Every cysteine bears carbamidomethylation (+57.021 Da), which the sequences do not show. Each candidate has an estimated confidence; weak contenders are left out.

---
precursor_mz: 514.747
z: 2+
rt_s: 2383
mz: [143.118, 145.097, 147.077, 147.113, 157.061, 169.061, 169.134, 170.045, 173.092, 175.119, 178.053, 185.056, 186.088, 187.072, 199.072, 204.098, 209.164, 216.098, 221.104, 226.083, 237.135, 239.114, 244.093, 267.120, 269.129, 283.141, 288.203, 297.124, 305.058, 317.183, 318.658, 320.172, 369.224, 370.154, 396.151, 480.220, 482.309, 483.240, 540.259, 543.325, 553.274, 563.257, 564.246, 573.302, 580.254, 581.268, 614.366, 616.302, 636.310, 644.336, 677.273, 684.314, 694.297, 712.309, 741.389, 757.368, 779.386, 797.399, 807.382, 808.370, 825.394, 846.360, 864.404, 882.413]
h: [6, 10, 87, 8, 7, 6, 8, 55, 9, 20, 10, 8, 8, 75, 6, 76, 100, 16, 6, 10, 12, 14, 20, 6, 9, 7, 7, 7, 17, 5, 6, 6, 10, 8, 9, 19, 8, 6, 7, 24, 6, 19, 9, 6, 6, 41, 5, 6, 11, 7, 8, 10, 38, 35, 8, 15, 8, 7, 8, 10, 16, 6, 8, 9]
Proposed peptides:
1) NEVHTMLGQ, 0.99
Molecular formula: C42H69N13O15S
Cleavages seen: 6 of 8
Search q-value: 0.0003
Precursor neutral mass: 1027.479 Da
Peak assignments: 147.077 = y1, 186.088 = y2-H2O, 187.072 = y2-NH3, 204.098 = y2, 216.098 = a2, 221.104 = int(HT-H2O), 226.083 = b2-H2O, 237.135 = int(VH), 239.114 = int(HT), 244.093 = b2, 317.183 = y3, 370.154 = int(HTM), 480.220 = b4, 483.240 = int(HTML), 553.274 = a5, 563.257 = b5-H2O, 564.246 = b5-NH3, 581.268 = b5, 684.314 = a6, 694.297 = b6-H2O, 712.309 = b6, 797.399 = a7, 807.382 = b7-H2O, 808.370 = b7-NH3, 825.394 = b7, 864.404 = b8-H2O, 882.413 = b8

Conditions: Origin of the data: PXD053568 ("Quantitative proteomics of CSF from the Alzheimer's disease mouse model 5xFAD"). Derived from Mus musculus. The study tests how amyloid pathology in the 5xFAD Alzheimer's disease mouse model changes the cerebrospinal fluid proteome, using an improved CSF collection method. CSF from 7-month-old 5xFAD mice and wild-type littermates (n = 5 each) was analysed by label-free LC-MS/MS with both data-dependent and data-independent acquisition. Recorded for this sample: material: cerebrospinal fluid. Cleavage enzyme: trypsin. These are HCD spectra acquired on Q Exactive HF.